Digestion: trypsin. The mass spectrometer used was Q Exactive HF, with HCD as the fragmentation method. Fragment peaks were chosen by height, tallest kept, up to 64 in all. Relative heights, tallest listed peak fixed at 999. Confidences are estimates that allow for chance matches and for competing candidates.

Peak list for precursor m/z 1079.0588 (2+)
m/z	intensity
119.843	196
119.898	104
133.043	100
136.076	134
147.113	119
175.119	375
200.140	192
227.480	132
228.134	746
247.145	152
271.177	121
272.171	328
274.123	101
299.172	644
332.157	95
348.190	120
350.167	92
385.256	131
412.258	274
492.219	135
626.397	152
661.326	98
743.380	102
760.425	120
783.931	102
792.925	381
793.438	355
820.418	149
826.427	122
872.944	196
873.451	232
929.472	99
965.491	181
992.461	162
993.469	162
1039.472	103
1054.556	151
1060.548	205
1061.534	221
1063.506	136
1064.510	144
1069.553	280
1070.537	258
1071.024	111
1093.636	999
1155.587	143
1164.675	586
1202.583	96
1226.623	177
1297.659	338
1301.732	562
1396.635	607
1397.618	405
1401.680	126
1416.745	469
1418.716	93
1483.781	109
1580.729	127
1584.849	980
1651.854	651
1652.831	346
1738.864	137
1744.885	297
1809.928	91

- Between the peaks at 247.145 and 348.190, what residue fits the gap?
  The two peaks differ by 101.045; this matches threonine (T), residue mass 101.048.

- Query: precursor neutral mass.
  In daltons, 2156.103, from (m/z − 1.00728) × 2.

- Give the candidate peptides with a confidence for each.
  VFTASPASVAATSFSEDTLKK
ID confidence: 99%

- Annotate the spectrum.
  1651.85 y16, 1297.66 y12, 1070.54 prec-NH3++, 1226.62 y11, 247.15 b2, 1054.56 y9, 1155.59 y10, 1738.86 y17, 826.43 y16++, 348.19 b3, 147.11 y1, 1483.78 y14, 743.38 b8-H2O, 1809.93 y18